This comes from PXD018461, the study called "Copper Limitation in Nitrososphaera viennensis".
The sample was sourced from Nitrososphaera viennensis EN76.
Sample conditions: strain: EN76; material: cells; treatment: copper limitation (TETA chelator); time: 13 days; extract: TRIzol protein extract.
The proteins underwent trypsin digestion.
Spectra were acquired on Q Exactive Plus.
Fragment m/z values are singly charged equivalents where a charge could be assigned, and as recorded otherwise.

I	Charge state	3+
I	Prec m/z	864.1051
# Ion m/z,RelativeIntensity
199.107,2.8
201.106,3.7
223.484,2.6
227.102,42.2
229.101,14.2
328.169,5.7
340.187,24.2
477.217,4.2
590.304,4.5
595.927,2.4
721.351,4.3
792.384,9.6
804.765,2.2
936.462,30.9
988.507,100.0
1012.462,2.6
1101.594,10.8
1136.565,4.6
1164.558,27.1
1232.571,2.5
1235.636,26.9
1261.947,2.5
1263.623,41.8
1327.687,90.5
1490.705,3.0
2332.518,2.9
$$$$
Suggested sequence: GDRVTIYMPMVPELPVAMLAC[Carbamidomethyl]AR, probable, 90%
Theoretical neutral mass: 2589.2940 Da | Error: -0.2 ppm | Bond coverage: 9 of 22 | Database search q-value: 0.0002 | Protein's organism: Nitrososphaera viennensis | Measured neutral mass: 2589.293 Da | Residues whose order the peaks leave open: G1-M8, P9-M10, P12-E13, P15-V16, A20-R23
Matched peaks: y4 (477.22), y5 (590.30), y6 (721.35), y7 (792.38), y9 (988.51), y10 (1101.59), y12 (1327.69), b8 (936.46), b10 (1164.56), b11 (1263.62), a10 (1136.57), a11 (1235.64), int PE-CO (199.11), int MP-CO (201.11), int PE (227.10), int MP (229.10), int PMV (328.17), int PEL (340.19)